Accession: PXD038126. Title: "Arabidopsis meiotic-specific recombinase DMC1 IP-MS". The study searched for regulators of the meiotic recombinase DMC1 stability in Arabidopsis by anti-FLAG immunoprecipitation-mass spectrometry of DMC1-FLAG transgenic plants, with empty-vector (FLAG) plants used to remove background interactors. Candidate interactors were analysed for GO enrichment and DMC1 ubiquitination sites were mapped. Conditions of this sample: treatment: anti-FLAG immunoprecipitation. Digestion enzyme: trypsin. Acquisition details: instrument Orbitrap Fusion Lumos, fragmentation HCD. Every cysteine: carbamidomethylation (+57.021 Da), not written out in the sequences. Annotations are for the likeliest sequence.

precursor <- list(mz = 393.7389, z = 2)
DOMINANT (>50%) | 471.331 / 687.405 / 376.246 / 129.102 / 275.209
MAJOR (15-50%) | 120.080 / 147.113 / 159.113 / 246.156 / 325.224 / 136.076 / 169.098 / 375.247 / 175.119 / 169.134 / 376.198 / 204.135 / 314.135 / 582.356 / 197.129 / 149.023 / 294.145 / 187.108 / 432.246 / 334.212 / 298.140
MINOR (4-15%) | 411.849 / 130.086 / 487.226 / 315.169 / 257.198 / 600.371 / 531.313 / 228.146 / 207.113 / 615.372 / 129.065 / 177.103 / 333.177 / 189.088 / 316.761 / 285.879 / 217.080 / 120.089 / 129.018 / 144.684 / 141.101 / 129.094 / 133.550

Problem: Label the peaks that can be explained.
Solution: y1 +K 147.113, y2 +K 275.209, y4 +PV 471.331, y5 +E 600.371, y6 +S 687.405, b2 +VS 187.108, y1-H2O 129.102, y1-NH3 130.086, y2-H2O 257.198, b2-H2O 169.098, b3-H2O 298.140, a2 159.113, internal SEP 314.135, internal PVK 325.224

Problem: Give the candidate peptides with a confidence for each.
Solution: VSEPVKK
How sure: high

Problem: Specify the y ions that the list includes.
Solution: y1, y2, y4, y5 and y6.